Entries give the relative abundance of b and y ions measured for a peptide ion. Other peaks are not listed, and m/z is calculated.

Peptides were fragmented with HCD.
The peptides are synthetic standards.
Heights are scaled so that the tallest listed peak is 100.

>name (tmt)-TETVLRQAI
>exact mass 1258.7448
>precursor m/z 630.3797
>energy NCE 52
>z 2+
m/e	Relative intensity	label
561.31	100	b3
460.26	68	b2
660.38	41	b4
331.22	25	b1
132.10	17	y1
487.30	8	y4
773.46	8	b5
203.14	5	y2
465.27	3	y8(2+)
600.38	3	y5
699.45	3	y6
800.50	3	y7
929.56	2	b6
END

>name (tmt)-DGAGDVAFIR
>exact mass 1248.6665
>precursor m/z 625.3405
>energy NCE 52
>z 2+
m/e	Relative intensity	label
645.30	100	b5
175.12	42	y1
345.20	18	b1
530.28	12	b4
402.22	11	b2
473.26	11	b3
605.38	9	y5
744.37	9	b6
288.20	5	y2
506.31	3	y4
815.41	3	b7
435.27	2	y3
905.48	2	y9
END

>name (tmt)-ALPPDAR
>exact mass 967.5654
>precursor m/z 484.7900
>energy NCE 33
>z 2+
m/e	Relative intensity	label
246.16	100	y2
723.42	44	b5
414.29	37	b2
301.21	13	b1
175.12	9	y1
555.29	5	y5
511.34	2	b3
668.37	2	y6
794.46	2	b6
END

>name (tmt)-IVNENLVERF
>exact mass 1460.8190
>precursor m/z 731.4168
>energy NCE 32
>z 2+
m/e	Relative intensity	label
1119.58	100	y9
799.45	64	b5
343.25	63	b1
912.54	61	b6
648.88	57	b9(2+)
1020.51	48	y8
777.43	39	y6
685.41	36	b4
1011.60	36	b7
322.19	34	y2
1140.65	33	b8
442.32	29	b2
556.37	14	b3
906.47	11	y7
663.38	9	y5
550.30	6	y4
451.23	5	y3
166.09	4	y1
END

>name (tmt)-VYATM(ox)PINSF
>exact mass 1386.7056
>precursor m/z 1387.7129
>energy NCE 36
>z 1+
m/e	Relative intensity	label
664.39	100	b4
563.34	78	b3
492.30	70	b2
329.24	67	b1
811.42	11	b5
577.30	7	y5
367.16	3	y3
253.12	2	y2
END

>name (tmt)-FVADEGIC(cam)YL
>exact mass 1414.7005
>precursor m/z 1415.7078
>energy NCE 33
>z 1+
m/e	Relative intensity	label
662.37	100	b4
848.44	81	b6
377.24	57	b1
476.31	52	b2
791.41	50	b5
961.52	44	b7
547.34	31	b3
1121.55	28	b8
1284.61	9	b9
455.20	4	y3
END

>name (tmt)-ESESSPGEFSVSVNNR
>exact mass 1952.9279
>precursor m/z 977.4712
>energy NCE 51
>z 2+
m/e	Relative intensity	label
359.21	100	b1
575.29	88	b3
662.32	62	b4
446.24	61	b2
175.12	56	y1
749.35	51	b5
403.20	43	y3
903.43	20	b7
1032.47	19	b8
289.16	16	y2
589.31	16	y5
502.27	7	y4
688.37	4	y6
775.41	4	y7
922.47	3	y8
846.40	2	b6
1179.54	2	b9
1205.59	2	y11
END